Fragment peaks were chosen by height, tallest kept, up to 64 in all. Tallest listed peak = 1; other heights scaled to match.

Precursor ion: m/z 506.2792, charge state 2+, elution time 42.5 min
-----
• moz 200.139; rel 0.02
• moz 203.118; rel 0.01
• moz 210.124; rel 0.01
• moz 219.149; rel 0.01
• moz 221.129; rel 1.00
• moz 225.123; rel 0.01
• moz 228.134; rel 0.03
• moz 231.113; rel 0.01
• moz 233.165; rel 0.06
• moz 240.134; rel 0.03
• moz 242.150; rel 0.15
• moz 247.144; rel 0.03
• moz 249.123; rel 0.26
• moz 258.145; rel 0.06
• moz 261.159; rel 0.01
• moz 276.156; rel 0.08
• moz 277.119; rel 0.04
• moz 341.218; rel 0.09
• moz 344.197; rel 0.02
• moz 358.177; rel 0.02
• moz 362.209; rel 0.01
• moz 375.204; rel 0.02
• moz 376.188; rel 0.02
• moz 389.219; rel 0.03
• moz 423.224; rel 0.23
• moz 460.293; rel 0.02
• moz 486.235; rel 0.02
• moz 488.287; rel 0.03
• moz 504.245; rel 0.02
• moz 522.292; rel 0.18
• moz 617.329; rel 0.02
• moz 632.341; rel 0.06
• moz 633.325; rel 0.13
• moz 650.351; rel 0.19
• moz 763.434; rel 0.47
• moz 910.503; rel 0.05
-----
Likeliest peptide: TFIQVFEK
Match confidence: 0.99
Modifications: none | Formula: C49H74N10O13 | Calculated monoisotopic mass: 1010.5437 Da | Cleavages seen: 6 of 7 | Residues the ladder does not order: E7-K8
Labelled peaks: 200.139 internal QV-CO, 219.149 internal VF-CO, 221.129 a2, 228.134 internal QV, 231.113 b2-H2O, 233.165 internal FI-CO, 242.150 internal IQ, 247.144 internal VF, 249.123 b2, 258.145 y2-H2O, 261.159 internal FI, 276.156 y2, 277.119 internal FE, 341.218 internal IQV, 344.197 b3-H2O, 358.177 internal VFE-H2O, 362.209 b3, 375.204 internal QVF, 376.188 internal VFE, 389.219 internal FIQ, 423.224 y3, 488.287 internal FIQV, 504.245 internal QVFE, 522.292 y4, 632.341 y5-H2O, 633.325 y5-NH3, 650.351 y5, 763.434 y6, 910.503 y7

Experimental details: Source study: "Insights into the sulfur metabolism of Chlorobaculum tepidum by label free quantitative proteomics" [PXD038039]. Species: Chlorobaculum tepidum TLS. Peptides were generated by digestion with trypsin. Fragmentation | HCD.